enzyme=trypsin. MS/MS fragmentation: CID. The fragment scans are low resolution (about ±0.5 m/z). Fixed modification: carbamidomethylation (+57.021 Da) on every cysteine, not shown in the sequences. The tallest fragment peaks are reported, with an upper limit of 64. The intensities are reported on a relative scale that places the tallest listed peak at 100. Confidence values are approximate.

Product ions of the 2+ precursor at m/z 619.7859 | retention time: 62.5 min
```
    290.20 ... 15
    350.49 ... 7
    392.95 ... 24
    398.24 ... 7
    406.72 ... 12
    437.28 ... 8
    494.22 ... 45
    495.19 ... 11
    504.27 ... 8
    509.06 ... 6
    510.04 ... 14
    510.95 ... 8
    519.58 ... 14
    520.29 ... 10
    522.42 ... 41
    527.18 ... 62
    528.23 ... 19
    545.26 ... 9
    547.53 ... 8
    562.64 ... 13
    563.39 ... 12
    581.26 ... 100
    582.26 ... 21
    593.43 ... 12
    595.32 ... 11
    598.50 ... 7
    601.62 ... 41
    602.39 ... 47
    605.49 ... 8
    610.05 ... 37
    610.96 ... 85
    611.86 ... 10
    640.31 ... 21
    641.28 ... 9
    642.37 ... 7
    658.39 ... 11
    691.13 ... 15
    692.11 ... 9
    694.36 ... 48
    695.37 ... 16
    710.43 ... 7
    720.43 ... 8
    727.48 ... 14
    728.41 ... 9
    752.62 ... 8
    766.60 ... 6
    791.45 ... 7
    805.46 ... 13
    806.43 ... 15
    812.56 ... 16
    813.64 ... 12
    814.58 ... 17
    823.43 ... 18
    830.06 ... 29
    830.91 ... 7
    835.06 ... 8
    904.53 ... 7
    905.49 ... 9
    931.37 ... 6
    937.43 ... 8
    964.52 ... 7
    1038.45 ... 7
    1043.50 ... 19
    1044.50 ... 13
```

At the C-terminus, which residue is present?
Arginine (R).

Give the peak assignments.
290.20 (y2 +DR); 437.28 (y3 +F); 494.22 (y4 +G); 581.26 (y5 +S); 694.36 (y6 +L); 823.43 (y7 +E); 937.43 (y8 +N); 1038.45 (y9 +T); 545.26 (b5); 658.39 (b6 +L); 398.24 (b4-H2O); 527.18 (b5-H2O); 640.31 (b6-H2O); 931.37 (b9-H2O); 610.96 (prec-H2O^2+); 495.19 (y4 isotope); 582.26 (y5 isotope); 695.37 (y6 isotope)

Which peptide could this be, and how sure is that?
#1 EATNELSGFDR (99%)

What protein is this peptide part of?
Protein disulfide-isomerase (CGI_10011652, K1Q7T5), residues 470 to 480 (other genes whose proteins hold it: 8).

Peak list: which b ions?
b5 and b6.